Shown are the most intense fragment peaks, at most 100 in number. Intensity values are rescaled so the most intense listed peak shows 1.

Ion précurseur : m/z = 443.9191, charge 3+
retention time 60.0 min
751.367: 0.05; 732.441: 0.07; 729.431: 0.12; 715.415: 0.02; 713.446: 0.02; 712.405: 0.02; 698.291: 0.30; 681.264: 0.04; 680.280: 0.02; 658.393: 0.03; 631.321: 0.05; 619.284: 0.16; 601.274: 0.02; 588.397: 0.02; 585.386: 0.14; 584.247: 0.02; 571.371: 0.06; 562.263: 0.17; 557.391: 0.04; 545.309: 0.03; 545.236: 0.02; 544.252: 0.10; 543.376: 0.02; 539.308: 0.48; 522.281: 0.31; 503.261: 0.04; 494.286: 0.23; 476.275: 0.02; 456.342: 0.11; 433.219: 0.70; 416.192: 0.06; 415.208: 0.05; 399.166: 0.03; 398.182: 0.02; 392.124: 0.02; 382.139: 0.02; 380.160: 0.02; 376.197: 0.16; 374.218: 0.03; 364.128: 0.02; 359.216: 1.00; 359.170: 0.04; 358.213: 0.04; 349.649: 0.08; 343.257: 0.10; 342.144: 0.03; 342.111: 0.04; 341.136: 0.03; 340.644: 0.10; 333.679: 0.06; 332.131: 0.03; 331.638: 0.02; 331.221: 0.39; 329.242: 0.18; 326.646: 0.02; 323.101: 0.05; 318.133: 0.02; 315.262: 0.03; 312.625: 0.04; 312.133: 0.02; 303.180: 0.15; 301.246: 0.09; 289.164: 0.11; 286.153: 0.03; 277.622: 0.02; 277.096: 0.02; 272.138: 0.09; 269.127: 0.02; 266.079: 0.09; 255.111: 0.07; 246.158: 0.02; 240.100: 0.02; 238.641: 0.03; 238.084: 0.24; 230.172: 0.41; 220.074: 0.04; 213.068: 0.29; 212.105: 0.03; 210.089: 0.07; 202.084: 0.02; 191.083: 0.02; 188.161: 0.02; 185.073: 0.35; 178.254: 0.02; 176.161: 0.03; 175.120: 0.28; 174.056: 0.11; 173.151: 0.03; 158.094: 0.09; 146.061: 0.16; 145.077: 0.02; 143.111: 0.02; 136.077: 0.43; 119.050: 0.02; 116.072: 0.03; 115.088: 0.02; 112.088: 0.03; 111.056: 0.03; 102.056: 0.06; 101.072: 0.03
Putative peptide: [+229.1629]-VLEQGAEQAR (good, 90%)
Mods: a TMT 6/10/11-plex tag on the N-terminus; Molecular formula: C53[13C]4H97N16[15N]O19; Mass error: +7.8 ppm; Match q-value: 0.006; Protein's organism: Desulfitobacterium hafniense; Neutral mass: 1328.735 Da; Residues whose order the peaks leave open: L2-E3, G5-A6
Peak assignments: 101.072 is imm(Q), 102.056 is imm(E), 112.088 is imm(R-NH3), 158.094 is y1-NH3+, 175.120 is y1+, 230.172 is intact tag, 246.158 is y2+, 301.246 is a1+, 329.242 is b1+, 374.218 is y3+, 503.261 is y4+, 543.376 is a3+, 571.371 is b3+, 631.321 is y6+

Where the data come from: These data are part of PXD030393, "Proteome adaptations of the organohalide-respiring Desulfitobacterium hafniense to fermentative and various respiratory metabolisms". Material from Desulfitobacterium hafniense DCB-2 was analysed. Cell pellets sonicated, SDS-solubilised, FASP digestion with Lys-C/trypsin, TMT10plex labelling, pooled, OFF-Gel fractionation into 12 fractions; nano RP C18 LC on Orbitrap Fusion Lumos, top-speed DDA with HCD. Sample conditions: strain: DCB-2; material: cells; extract: OFF-Gel peptide fraction; fraction: 02. Proteins were proteolysed with trypsin. For these measurements the instrument was Orbitrap Fusion Lumos and fragmentation was done by HCD.